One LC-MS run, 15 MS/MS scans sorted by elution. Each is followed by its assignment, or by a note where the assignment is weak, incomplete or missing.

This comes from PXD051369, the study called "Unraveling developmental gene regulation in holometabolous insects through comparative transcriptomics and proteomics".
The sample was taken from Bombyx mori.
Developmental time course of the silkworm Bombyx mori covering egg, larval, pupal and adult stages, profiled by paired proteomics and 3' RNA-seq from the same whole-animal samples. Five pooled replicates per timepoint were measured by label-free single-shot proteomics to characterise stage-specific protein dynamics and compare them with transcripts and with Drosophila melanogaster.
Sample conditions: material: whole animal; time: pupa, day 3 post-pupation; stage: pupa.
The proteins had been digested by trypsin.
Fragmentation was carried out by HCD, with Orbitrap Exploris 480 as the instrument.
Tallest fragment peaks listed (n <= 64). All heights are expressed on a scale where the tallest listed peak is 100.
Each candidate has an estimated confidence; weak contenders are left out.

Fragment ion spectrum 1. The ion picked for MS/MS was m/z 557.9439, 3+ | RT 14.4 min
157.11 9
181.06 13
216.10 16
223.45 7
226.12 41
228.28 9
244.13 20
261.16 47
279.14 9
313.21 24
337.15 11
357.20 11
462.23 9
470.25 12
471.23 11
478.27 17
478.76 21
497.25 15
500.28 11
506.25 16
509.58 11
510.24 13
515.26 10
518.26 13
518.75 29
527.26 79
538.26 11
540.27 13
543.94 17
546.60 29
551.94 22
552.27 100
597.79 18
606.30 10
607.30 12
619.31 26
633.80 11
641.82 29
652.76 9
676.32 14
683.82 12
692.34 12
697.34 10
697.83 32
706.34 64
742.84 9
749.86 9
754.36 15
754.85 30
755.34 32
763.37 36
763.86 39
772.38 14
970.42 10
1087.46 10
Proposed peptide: RREDRPQN[+0.9840]GTAENK (0.95)
Calculated mass: 1670.8085 Da
Bonds covered: 8 of 13
Precursor neutral mass: 1670.810 Da
Order taken from the database: E3-D4, P6-N8, G9-T10
Peak labels: 157.11 (b2 2+), 226.12 (PQ internal), 244.13 (y2-NH3), 261.16 (y2), 279.14 (b4 2+), 313.21 (b2), 357.20 (b5 2+), 497.25 (DRPQ internal), 518.26 (b8-H2O 2+), 518.75 (b8-NH3 2+), 527.26 (b8 2+), 551.94 (prec-H2O 3+), 552.27 (prec-NH3 3+), 597.79 (b10-NH3 2+), 606.30 (b10 2+), 619.31 (y6), 641.82 (b11 2+), 697.34 (b12-H2O 2+), 697.83 (b12-NH3 2+), 706.34 (b12 2+), 749.86 (y13-NH3 2+), 754.36 (b13-H2O 2+), 754.85 (b13-NH3 2+), 763.37 (b13 2+)

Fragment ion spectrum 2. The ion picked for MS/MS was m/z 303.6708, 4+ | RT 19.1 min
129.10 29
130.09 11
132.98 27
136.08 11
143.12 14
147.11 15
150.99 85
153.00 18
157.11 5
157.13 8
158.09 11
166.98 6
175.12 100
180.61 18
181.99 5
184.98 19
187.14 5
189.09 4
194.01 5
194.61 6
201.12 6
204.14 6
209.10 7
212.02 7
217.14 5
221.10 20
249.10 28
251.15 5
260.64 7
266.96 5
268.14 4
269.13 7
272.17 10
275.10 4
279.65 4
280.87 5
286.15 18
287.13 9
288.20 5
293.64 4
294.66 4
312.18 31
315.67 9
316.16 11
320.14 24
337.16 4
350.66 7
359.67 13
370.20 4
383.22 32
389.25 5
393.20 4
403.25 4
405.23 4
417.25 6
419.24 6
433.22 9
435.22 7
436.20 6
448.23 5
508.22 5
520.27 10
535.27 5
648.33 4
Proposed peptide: QHALLQHAHR as its M+1 isotope (0.99)
Calculated mass: 1209.6479 Da
Bonds covered: 6 of 9
Precursor neutral mass: 1210.654 Da (M+1 peak)
Order taken from the database: Q1-A3
Peak labels: 157.11 (y1-H2O), 158.09 (y1-NH3), 175.12 (y1), 249.10 (b2-NH3), 260.64 (y4 2+), 312.18 (y2), 316.16 (y5-NH3 2+), 320.14 (b3-NH3), 337.16 (b3), 383.22 (y3), 433.22 (b4-NH3), 520.27 (y4), 648.33 (y5)

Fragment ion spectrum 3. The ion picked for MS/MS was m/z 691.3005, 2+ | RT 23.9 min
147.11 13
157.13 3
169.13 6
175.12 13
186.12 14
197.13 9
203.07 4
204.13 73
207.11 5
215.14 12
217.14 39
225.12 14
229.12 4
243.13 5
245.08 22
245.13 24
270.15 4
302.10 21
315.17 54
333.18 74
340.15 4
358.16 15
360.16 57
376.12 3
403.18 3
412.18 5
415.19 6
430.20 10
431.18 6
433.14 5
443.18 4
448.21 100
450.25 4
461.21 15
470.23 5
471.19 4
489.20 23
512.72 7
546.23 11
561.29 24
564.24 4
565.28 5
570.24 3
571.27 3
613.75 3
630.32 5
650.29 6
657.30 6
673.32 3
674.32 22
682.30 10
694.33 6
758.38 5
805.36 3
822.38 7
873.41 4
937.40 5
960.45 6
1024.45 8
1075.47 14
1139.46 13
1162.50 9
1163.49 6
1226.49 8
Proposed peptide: [+42.0106]-LSDSDQEDM[+15.9949]KR (0.85)
Calculated mass: 1380.5827 Da
Bonds covered: 9 of 10
Precursor neutral mass: 1380.586 Da
Order taken from the database: M9-K10
Peak labels: 175.12 (y1), 215.14 (a2), 225.12 (b2-H2O), 243.13 (b2), 340.15 (b3-H2O), 358.16 (b3), 403.18 (y6-NH3 2+), 450.25 (y3), 512.72 (y8 2+), 565.28 (y4), 570.24 (y9 2+), 613.75 (y10 2+), 630.32 (y5-CH4SO), 682.30 (prec-H2O 2+), 694.33 (y5), 758.38 (y6-CH4SO), 805.36 (y6-NH3), 822.38 (y6), 873.41 (y7-CH4SO), 937.40 (y7), 1024.45 (y8), 1075.47 (y9-CH4SO), 1139.46 (y9), 1162.50 (y10-CH4SO), 1226.49 (y10)

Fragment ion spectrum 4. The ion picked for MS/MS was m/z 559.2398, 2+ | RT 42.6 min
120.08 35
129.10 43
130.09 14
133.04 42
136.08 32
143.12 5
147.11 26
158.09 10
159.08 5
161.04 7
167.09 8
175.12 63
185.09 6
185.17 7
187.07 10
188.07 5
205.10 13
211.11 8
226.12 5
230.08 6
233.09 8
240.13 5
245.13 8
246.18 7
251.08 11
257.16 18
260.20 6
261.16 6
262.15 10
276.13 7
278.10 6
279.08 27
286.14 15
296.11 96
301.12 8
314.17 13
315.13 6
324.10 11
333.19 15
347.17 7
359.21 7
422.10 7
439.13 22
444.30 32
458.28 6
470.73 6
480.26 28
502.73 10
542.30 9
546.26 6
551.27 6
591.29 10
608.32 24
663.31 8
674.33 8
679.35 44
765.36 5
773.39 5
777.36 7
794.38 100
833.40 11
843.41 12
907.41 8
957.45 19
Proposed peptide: C[+57.0215]YDAQFASR (0.99)
Calculated mass: 1116.4658 Da
Bonds covered: 8 of 8
Precursor neutral mass: 1116.465 Da
Order taken from the database: none
Peak labels: 120.08 (imm F), 133.04 (a1), 136.08 (imm Y), 158.09 (y1-NH3), 159.08 (AS internal), 175.12 (y1), 187.07 (DA internal), 245.13 (y2-NH3), 262.15 (y2), 276.13 (QF internal), 296.11 (a2), 315.13 (DAQ internal), 324.10 (b2), 333.19 (y3), 347.17 (AQF internal), 439.13 (b3), 480.26 (y4), 591.29 (y5-NH3), 608.32 (y5), 679.35 (y6), 777.36 (y7-NH3), 794.38 (y7), 957.45 (y8)

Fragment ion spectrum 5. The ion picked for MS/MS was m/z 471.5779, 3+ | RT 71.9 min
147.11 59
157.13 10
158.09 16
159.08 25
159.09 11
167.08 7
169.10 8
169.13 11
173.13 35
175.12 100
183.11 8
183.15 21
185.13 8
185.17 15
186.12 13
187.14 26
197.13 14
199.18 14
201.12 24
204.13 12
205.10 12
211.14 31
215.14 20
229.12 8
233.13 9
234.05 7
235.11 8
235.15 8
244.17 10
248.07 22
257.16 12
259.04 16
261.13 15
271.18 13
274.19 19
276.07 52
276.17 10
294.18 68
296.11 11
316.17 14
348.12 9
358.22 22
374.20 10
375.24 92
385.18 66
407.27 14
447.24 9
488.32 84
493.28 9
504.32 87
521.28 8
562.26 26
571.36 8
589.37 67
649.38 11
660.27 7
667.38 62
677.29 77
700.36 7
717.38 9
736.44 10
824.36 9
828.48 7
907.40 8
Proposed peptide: K[+57.0215]FNDDFTLTVR (0.50) or [+57.0215]-KFNDDFTLTVR (0.25)
Same sequence; the site is what is uncertain.
Precursor neutral mass: 1411.712 Da
Peak labels, taking the likeliest candidate: 158.09 (y1-NH3), 175.12 (y1), 257.16 (y2-NH3), 274.19 (y2), 316.17 (b2-NH3), 375.24 (y3), 447.24 (b3), 488.32 (y4), 562.26 (b4), 571.36 (y5-H2O), 589.37 (y5), 660.27 (b5-NH3), 677.29 (b5), 736.44 (y6), 824.36 (b6), 907.40 (b7-H2O)

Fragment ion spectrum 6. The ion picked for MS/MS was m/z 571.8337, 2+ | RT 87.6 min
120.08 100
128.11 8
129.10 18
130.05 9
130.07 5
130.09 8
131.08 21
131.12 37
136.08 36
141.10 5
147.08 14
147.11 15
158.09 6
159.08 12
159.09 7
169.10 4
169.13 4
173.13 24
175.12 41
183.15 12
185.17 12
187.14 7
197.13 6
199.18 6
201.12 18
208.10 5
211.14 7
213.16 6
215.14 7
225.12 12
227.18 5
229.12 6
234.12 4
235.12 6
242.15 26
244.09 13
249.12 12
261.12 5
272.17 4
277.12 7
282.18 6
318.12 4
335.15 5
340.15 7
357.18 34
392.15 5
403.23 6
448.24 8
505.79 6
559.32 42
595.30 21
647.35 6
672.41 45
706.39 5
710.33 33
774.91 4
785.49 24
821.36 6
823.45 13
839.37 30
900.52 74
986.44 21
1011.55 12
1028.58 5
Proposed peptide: LQDILGVVER as its M+1 isotope (0.99)
Calculated mass: 1140.6503 Da
Bonds covered: 7 of 9
Precursor neutral mass: 1141.653 Da (M+1 peak)
Order taken from the database: G6-V7, V8-E9
Peak labels: 158.09 (y1-NH3), 175.12 (y1), 225.12 (b2-NH3), 242.15 (b2), 340.15 (b3-NH3), 357.18 (b3), 403.23 (y3), 505.79 (y9-H2O 2+), 559.32 (y5), 672.41 (y6), 785.49 (y7), 900.52 (y8), 1011.55 (y9-NH3), 1028.58 (y9)

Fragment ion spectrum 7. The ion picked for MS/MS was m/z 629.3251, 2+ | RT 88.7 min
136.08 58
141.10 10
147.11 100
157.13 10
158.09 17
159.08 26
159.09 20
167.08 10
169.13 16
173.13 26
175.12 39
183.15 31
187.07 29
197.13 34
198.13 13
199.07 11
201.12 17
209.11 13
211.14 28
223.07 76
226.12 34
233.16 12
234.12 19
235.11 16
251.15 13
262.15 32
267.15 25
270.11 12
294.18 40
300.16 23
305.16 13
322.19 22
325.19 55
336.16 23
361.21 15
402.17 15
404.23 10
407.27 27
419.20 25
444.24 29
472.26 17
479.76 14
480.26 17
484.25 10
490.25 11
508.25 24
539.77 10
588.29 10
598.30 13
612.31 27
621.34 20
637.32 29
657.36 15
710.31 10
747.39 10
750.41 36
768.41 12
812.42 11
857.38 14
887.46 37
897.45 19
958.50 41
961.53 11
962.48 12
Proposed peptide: DAIAHLFEVDK (0.99)
Calculated mass: 1256.6401 Da
Bonds covered: 8 of 10
Precursor neutral mass: 1256.636 Da
Order taken from the database: D1-A2, V9-D10
Peak labels: 147.11 (y1), 159.08 (a2), 187.07 (b2), 300.16 (b3), 322.19 (IAH internal), 361.21 (y3), 444.24 (y7 2+), 479.76 (y8 2+), 480.26 (a5), 490.25 (y4), 508.25 (b5), 621.34 (b6), 637.32 (y5), 750.41 (y6), 768.41 (b7), 887.46 (y7), 897.45 (b8), 958.50 (y8)

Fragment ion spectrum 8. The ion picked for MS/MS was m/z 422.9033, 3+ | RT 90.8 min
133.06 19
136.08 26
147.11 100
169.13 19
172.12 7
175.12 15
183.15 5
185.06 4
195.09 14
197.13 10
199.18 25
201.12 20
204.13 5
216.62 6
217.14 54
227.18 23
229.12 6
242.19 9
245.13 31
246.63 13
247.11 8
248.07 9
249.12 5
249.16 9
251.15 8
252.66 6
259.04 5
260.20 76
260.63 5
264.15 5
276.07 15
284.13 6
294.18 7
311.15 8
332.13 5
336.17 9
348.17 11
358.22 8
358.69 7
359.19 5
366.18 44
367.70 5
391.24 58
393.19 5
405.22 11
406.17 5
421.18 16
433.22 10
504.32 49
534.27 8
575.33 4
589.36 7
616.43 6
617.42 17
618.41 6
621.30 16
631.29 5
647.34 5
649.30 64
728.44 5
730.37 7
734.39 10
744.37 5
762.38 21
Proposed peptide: DLHGPELLMLK as its M+1 isotope (0.99)
Calculated mass: 1264.6849 Da
Bonds covered: 8 of 10
Precursor neutral mass: 1265.688 Da (M+1 peak)
Order taken from the database: D1-L2, G4-P5
Peak labels: 147.11 (y1), 195.09 (HG internal), 199.18 (LL-CO internal), 201.12 (a2), 217.14 (LM-CO internal), 227.18 (LL internal), 229.12 (b2), 242.19 (y2-H2O), 245.13 (LM internal), 251.15 (LH internal), 252.66 (y4 2+), 260.20 (y2), 260.63 (b5 2+), 284.13 (GPE internal), 348.17 (b3-H2O), 358.22 (LLM internal), 366.18 (b3), 391.24 (y3), 421.18 (HGPE internal), 504.32 (y4), 621.30 (a6), 631.29 (b6-H2O), 649.30 (b6), 728.44 (y6-H2O), 734.39 (a7), 744.37 (b7-H2O), 762.38 (b7)

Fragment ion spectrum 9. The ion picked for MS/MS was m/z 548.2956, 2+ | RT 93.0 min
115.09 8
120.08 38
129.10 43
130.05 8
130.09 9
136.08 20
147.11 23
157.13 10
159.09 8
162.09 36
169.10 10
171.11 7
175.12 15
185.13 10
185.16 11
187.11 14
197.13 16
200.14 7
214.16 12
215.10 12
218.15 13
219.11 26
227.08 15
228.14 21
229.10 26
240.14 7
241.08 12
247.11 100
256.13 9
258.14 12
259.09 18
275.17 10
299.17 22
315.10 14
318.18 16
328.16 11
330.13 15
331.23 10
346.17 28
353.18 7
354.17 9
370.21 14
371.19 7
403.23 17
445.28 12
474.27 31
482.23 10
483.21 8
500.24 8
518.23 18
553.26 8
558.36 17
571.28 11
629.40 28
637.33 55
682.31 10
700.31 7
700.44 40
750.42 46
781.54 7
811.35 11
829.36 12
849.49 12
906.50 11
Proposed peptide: [+42.0106]-FGVIYAGAQK (0.85)
Calculated mass: 1094.5760 Da
Bonds covered: 8 of 9
Precursor neutral mass: 1094.577 Da
Order taken from the database: G7-A8
Peak labels: 120.08 (imm F), 129.10 (y1-H2O), 130.09 (y1-NH3), 136.08 (imm Y), 147.11 (y1), 162.09 (a1), 219.11 (a2), 229.10 (b2-H2O), 247.11 (b2), 258.14 (y2-NH3), 275.17 (y2), 318.18 (a3), 328.16 (b3-H2O), 346.17 (b3), 403.23 (y4), 474.27 (y5), 637.33 (y6), 750.42 (y7), 849.49 (y8), 906.50 (y9)

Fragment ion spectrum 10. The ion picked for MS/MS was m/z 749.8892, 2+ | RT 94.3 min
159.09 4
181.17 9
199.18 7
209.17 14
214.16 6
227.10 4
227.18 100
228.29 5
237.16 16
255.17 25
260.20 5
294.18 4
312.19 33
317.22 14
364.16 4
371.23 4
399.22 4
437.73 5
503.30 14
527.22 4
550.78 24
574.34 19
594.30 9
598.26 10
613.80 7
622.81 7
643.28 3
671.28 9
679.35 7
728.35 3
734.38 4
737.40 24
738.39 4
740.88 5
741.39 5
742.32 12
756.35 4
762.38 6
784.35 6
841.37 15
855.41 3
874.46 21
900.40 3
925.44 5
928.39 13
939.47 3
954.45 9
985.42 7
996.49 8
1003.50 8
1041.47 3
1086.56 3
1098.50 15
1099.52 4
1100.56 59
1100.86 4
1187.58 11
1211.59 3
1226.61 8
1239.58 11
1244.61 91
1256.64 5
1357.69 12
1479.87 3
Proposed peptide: [+42.0106]-VIGSPEHYAWGIK (0.75)
Precursor neutral mass: 1497.764 Da
Peak labels: 159.09 (imm W), 227.10 (PE internal), 227.18 (a2), 237.16 (b2-H2O), 255.17 (b2), 260.20 (y2), 294.18 (b3-H2O), 312.19 (b3), 317.22 (y3), 364.16 (PEH internal), 371.23 (a4), 399.22 (b4), 437.73 (y7 2+), 503.30 (y4), 550.78 (y9 2+), 574.34 (y5), 594.30 (y10 2+), 598.26 (PEHYA internal), 613.80 (y11-H2O 2+), 622.81 (y11 2+), 679.35 (y12 2+), 734.38 (a7), 737.40 (y6), 740.88 (prec-H2O 2+), 741.39 (prec-H2O 2+ isotope), 762.38 (b7), 874.46 (y7), 925.44 (b8), 1003.50 (y8), 1100.56 (y9), 1187.58 (y10), 1211.59 (a11), 1239.58 (b11), 1244.61 (y11), 1357.69 (y12)

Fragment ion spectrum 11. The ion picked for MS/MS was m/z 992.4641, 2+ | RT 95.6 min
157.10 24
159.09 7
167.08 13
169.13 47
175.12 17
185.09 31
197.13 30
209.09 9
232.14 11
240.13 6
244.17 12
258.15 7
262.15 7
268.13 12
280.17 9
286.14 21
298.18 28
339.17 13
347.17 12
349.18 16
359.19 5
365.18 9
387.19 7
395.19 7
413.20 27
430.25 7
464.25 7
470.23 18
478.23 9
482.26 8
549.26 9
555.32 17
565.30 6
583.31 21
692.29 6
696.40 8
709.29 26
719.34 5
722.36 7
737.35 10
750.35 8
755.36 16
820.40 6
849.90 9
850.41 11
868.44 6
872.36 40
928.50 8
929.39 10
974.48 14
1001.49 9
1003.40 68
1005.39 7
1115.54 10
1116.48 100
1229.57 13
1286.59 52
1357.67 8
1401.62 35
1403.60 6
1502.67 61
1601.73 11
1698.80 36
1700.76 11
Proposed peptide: [+42.0106]-AATPVTDGIIMYC[+57.0215]AESSR (0.85)
Calculated mass: 1982.9078 Da
Bonds covered: 16 of 17
Precursor neutral mass: 1982.914 Da
Order taken from the database: A1-A2
Peak labels: 157.10 (a2), 167.08 (b2-H2O), 169.13 (PV-CO internal), 175.12 (y1), 185.09 (b2), 197.13 (PV internal), 258.15 (a3), 262.15 (y2), 268.13 (b3-H2O), 280.17 (TPV-H2O internal), 286.14 (b3), 298.18 (TPV internal), 349.18 (y3), 365.18 (b4-H2O), 387.19 (TDGI internal), 413.20 (PVTD internal), 464.25 (b5-H2O), 470.23 (PVTDG internal), 478.23 (y4), 482.26 (b5), 549.26 (y5), 555.32 (a6), 565.30 (b6-H2O), 583.31 (b6), 709.29 (y6), 737.35 (b8-H2O), 755.36 (b8), 849.90 (y15 2+), 868.44 (b9), 872.36 (y7), 1003.40 (y8), 1116.48 (y9), 1229.57 (y10), 1286.59 (y11), 1401.62 (y12), 1502.67 (y13), 1601.73 (y14), 1698.80 (y15)

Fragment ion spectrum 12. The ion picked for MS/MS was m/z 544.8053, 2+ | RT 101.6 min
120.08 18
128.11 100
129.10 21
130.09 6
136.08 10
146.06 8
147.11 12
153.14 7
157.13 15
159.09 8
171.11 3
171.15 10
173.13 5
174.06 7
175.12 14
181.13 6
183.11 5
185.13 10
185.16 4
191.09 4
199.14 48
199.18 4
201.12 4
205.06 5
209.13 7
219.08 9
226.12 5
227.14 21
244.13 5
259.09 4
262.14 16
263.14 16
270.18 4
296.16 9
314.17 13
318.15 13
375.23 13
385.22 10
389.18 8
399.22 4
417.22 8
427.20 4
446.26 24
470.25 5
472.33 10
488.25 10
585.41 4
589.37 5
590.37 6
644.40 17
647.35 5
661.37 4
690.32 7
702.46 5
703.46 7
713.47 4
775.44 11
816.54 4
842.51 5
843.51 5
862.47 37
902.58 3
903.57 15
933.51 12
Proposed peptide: [+42.0106]-LASMVVALDK (0.85)
Calculated mass: 1087.5947 Da
Bonds covered: 8 of 9
Precursor neutral mass: 1087.596 Da
Order taken from the database: none
Peak labels: 128.11 (a1), 129.10 (y1-H2O), 130.09 (y1-NH3), 147.11 (y1), 157.13 (AL-CO internal), 171.11 (VA internal), 185.13 (AL internal), 191.09 (SM-CO internal), 199.14 (a2), 209.13 (b2-H2O), 219.08 (SM internal), 227.14 (b2), 244.13 (y2-H2O), 262.14 (y2), 270.18 (VVA internal), 296.16 (b3-H2O), 314.17 (b3), 318.15 (SMV internal), 375.23 (y3), 389.18 (ASMV internal), 399.22 (VALD internal), 417.22 (SMVV internal), 427.20 (b4-H2O), 446.26 (y4), 644.40 (y6), 775.44 (y7), 862.47 (y8), 933.51 (y9)

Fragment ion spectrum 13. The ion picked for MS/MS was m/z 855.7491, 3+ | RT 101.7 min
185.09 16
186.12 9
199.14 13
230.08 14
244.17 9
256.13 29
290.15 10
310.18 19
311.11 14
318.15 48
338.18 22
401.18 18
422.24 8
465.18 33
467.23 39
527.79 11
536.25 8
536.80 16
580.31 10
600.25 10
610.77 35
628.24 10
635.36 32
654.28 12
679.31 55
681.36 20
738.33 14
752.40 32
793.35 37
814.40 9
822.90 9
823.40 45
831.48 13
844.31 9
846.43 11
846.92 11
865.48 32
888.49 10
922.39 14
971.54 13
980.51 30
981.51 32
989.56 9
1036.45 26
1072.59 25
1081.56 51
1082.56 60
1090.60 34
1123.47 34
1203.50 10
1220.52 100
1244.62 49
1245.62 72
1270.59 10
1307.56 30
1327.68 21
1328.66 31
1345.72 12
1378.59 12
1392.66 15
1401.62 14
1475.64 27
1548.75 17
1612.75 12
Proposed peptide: [+42.0106]-KFFGLPVGTTPASPSNENPDEYR (0.70)
Precursor neutral mass: 2564.225 Da
Peak labels: 185.09 (SP internal), 256.13 (PAS internal), 338.18 (y2), 467.23 (y3), 536.80 (b10-H2O 2+), 610.77 (y10 2+), 635.36 (b5), 654.28 (y11 2+), 679.31 (y5), 738.33 (y13 2+), 793.35 (y6), 831.48 (b7), 888.49 (b8), 922.39 (y7), 971.54 (b9-H2O), 1036.45 (y8), 1072.59 (b10-H2O), 1090.60 (b10), 1123.47 (y9), 1203.50 (y10-NH3), 1220.52 (y10), 1307.56 (y11), 1345.72 (b13), 1378.59 (y12), 1475.64 (y13)

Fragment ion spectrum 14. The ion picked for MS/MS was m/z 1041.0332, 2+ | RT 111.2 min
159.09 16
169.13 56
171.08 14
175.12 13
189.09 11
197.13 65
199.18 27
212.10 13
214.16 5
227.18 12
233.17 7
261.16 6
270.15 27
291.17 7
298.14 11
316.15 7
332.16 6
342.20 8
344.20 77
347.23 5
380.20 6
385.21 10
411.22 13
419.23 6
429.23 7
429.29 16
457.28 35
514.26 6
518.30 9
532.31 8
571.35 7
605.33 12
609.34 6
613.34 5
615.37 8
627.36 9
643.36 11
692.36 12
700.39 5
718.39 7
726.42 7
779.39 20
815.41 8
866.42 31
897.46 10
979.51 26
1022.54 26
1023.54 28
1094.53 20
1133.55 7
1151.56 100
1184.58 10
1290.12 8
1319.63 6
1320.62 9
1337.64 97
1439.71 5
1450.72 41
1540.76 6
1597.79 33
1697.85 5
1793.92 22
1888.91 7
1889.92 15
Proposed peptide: STVPVFLWGDLSSSSGNSLK (0.99)
Calculated mass: 2080.0477 Da
Bonds covered: 15 of 19
Precursor neutral mass: 2080.052 Da
Order taken from the database: S1-T2, G16-N17, S18-K20
Peak labels: 159.09 (imm W), 169.13 (VP-CO internal), 171.08 (b2-H2O), 189.09 (b2), 197.13 (VP internal), 233.17 (FL-CO internal), 261.16 (FL internal), 270.15 (b3-H2O), 298.14 (DLS-H2O internal), 316.15 (DLS internal), 344.20 (PVF internal), 347.23 (y3), 385.21 (b4), 457.28 (PVFL internal), 518.30 (y5), 605.33 (y6), 643.36 (PVFLW internal), 692.36 (y7), 700.39 (PVFLWG internal), 726.42 (b7-H2O), 779.39 (y8), 866.42 (y9), 897.46 (y17 2+), 979.51 (y10), 1094.53 (y11), 1133.55 (y12-H2O), 1151.56 (y12), 1319.63 (y13-H2O), 1320.62 (y13-NH3), 1337.64 (y13), 1450.72 (y14), 1597.79 (y15), 1793.92 (y17)

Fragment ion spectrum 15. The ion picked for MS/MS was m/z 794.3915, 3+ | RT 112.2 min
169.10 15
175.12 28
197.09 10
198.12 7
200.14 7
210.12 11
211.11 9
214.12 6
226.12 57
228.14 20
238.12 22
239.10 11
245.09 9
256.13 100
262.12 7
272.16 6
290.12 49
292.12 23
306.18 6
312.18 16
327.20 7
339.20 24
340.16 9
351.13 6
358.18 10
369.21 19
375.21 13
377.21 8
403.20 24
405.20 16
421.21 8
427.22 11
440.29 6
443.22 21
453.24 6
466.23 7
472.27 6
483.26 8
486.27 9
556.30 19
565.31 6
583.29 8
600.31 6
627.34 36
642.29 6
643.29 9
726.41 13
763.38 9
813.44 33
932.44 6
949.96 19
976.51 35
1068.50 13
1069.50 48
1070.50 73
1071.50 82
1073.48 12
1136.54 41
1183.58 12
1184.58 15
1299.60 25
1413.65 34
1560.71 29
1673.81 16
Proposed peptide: [+42.0106]-VNLNPQLFNYC[+57.0215]YSVALMHR (0.65)
Precursor neutral mass: 2380.153 Da
Peak labels: 175.12 (y1), 198.12 (PQ-CO internal), 226.12 (PQ internal), 228.14 (a2), 238.12 (b2-H2O), 239.10 (b2-NH3), 256.13 (b2), 262.12 (FN internal), 312.18 (y2), 339.20 (PQL internal), 340.16 (NPQ internal), 369.21 (b3), 375.21 (LFN internal), 421.21 (YSVA internal), 443.22 (y3), 453.24 (LNPQ internal), 466.23 (b4-NH3), 483.26 (b4), 486.27 (PQLF internal), 556.30 (y4), 627.34 (y5), 726.41 (y6), 763.38 (PQLFNY internal), 813.44 (y7), 949.96 (y15 2+), 976.51 (y8), 1136.54 (y9), 1299.60 (y10), 1413.65 (y11), 1560.71 (y12), 1673.81 (y13)